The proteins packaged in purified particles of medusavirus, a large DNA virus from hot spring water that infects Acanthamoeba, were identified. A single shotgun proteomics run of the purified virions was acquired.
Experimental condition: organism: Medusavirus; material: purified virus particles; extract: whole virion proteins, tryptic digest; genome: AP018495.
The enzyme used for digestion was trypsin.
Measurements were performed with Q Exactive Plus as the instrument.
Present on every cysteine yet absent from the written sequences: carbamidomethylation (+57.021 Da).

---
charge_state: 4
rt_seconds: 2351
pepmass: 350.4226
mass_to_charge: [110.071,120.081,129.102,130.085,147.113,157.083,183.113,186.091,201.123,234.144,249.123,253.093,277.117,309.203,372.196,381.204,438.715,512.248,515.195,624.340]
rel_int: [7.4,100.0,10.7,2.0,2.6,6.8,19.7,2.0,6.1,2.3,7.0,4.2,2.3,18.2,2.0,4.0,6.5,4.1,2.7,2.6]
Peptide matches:
1) FEVFDHDKFSK	very strong
Precursor error: -0.2 ppm
Share of listed intensity explained: 74%
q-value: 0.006
Precursor neutral mass: 1397.661 Da
Peaks accounted for:
  110.071 immonium H
  120.081 immonium F
  129.102 y1-H2O
  130.085 y1-NH3
  147.113 y1
  234.144 y2
  249.123 a2
  253.093 int. DH
  277.117 b2
  372.196 y6-H2O++
  381.204 y6++
  438.715 y7++
  512.248 y8++
  624.340 y5